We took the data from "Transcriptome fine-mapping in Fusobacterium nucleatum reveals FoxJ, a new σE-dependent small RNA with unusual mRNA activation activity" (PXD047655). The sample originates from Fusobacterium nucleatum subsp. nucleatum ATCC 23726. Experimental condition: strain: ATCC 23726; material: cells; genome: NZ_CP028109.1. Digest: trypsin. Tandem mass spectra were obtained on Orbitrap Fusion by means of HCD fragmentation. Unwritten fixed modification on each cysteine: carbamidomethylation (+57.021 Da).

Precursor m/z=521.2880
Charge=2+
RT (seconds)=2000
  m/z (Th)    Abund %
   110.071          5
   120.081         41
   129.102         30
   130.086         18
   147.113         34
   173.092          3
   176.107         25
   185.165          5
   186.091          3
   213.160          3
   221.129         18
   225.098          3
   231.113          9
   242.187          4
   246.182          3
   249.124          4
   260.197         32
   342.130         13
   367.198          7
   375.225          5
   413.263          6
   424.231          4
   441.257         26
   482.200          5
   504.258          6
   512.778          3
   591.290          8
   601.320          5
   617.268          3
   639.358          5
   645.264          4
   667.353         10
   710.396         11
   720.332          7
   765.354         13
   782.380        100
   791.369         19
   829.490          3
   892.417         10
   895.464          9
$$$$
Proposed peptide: RVGQPEDLK
How sure: 99%
Modified residues: none | Formula: C44H76N14O15 | Theoretical neutral mass: 1040.5615 Da | Precursor error: -0.0 ppm | Bond coverage: 4 of 8 | Protein match: Oxidoreductase, short chain dehydrogenase/reductase family protein (HMPREF0397_1946, D5RFG1) | Species: Fusobacterium nucleatum | Precursor neutral mass: 1040.561 Da | Residues whose order the peaks leave open: R1-Q4, P5-E6
Identified fragments: y1+ 147.113 | y2+ 260.197 | y3+ 375.225 | y5+ 601.320 | b4+ 441.257 | b6+ 667.353 | b7+ 782.380 | b8+ 895.464 | y1-H2O+ 129.102 | y1-NH3+ 130.086 | y2-H2O+ 242.187 | b4-NH3+ 424.231 | b7-NH3+ 765.354 | a4+ 413.263 | a6+ 639.358 | parent-NH3++ 512.778 | int(PED) 342.130
Probably co-isolated: FTAESHGYK/2 at m/z 520.25, with b2+ 249.124 | y3+ 367.198 | y4+ 504.258 | y5+ 591.290 | y6+ 720.332 | y7+ 791.369 | y8+ 892.417